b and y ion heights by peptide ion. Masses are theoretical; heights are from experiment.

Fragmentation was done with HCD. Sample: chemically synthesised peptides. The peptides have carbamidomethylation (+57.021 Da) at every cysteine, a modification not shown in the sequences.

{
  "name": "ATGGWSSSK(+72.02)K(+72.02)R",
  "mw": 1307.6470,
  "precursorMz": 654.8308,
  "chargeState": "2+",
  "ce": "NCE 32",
  "moz": [836.4472,749.4152,175.1190,1136.5695,287.1350,173.0921,662.3832,575.3511,1022.5266,1079.5480,647.2784,473.2143,1134.5426,375.2350,230.1135],
  "I": [999,459,428,269,262,227,196,175,173,136,75,69,37,23,16],
  "label": ["y6","y5","y1","y9","b4","b2","y4","y3","y7","y8","b7","b5","b10","y2","b3"]
}

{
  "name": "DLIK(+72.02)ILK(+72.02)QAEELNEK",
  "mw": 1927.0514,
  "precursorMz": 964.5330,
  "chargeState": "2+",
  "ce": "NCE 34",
  "moz": [542.3184,229.1183,1273.6635,1160.5793,342.2024,390.1983,832.4047,503.2824,1386.7474,632.3250,960.4633,655.4025,761.3676,147.1128,276.1554,1586.8635,768.4866],
  "I": [999,866,862,713,618,603,602,498,482,432,410,371,354,269,208,167,112],
  "label": ["b4","b2","y10","y9","b3","y3","y7","y4","y11","y5","y8","b5","y6","y1","y2","y12","b6"]
}

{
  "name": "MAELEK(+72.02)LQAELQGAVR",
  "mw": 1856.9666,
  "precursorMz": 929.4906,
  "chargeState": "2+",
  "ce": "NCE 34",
  "moz": [175.1190,486.2671,332.1275,971.5269,1084.6110,843.4683,1284.7271,402.2459,203.0849,345.2245,643.3886,1413.7697,772.4312,530.3045,608.2999],
  "I": [999,905,554,505,504,345,266,263,263,225,209,208,200,180,101],
  "label": ["y1","y9 2+","b3","y9","y10","y8","y11","y4","b2","y3","y6","y12","y7","y5","b10 2+"]
}

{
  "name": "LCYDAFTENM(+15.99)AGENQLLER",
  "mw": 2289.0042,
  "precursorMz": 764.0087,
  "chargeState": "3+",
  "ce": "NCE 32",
  "moz": [958.4952,175.1190,1029.5323,530.3297,772.4312,304.1616,417.2456,658.3882,901.4738,623.2494,927.4203,588.7875,1853.8334,1419.6533],
  "I": [999,925,571,550,385,371,342,337,238,164,82,27,25,18],
  "label": ["y8","y1","y9","y4","y6","y2","y3","y5","y7","b5","y16 2+","y10 2+","y16","y12"]
}

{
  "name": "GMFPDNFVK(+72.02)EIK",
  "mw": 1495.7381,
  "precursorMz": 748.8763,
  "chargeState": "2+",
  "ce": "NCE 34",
  "moz": [1161.6150,147.1128,1064.5623,589.3555,949.5353,581.3112,189.0692,688.4240,260.1969,835.4924],
  "I": [999,869,481,430,412,400,241,239,218,151],
  "label": ["y9","y1","y8","y4","y7","y9 2+","b2","y5","y2","y6"]
}

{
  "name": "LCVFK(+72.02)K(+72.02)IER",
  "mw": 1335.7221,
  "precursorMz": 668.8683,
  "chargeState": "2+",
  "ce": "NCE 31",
  "moz": [964.5462,1063.6146,817.4778,617.3617,175.1190,304.1616,417.2456,482.7767,409.2425,532.3110,520.2588],
  "I": [999,851,412,354,317,203,166,88,54,14,3],
  "label": ["y6","y7","y5","y4","y1","y2","y3","y6 2+","y5 2+","y7 2+","b4"]
}

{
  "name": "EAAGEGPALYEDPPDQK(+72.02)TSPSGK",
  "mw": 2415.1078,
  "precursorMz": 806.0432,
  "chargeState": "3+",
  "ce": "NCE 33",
  "moz": [607.3066,1116.5531,1213.6060,388.2191,558.7802,147.1128,201.0870,272.1241,576.2988],
  "I": [999,590,460,449,371,366,315,207,201],
  "label": ["y11 2+","y10","y11","y4","y10 2+","y1","b2","b3","y6"]
}

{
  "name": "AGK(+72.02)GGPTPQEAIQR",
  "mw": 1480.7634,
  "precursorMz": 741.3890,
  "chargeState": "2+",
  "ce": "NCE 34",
  "moz": [841.4526,1153.5961,1039.5531,1096.5746,329.1819,487.2987,421.2299,303.1775,175.1190,616.3413,942.5003,443.2249,416.2616,386.2034,744.3999,641.3253,677.3597,548.7909,520.2802,129.0659,540.2776,866.4366,1179.6005,577.3016,471.7538,1066.5164,705.8704,1353.7122,738.3781],
  "I": [999,970,572,452,349,183,153,121,111,98,88,73,69,58,52,45,32,27,26,18,14,13,12,10,10,8,5,5,4],
  "label": ["y7","y11","y9","y10","b3","y4","y7 2+","y2","y1","y5","y8","b5","y3","b4","y6","b7","y12 2+","y10 2+","y9 2+","b2","b6","b9","b12","y11 2+","y8 2+","b11","y13 2+","y12","b8"]
}